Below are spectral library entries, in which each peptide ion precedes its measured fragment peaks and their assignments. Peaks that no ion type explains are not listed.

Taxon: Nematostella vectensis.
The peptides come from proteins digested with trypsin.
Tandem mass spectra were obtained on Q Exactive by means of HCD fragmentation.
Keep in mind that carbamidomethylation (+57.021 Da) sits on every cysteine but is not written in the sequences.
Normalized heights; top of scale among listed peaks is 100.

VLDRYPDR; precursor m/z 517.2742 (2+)
72.081 80 imm. V
86.097 45 imm. L/I
112.087 13 imm. R-17
136.076 11 imm. Y
158.093 4 y1-17
175.119 100 y1
185.165 32 a2
213.160 4 b2
353.685 49 y5^2
370.174 3 y3-17
387.199 4 y3
484.290 4 b4
508.269 11 precursor-18^2
508.760 19 precursor-17^2
550.258 4 y4
804.363 15 y6-17
859.430 30 b7
917.448 5 y7-17
Conf.: 95%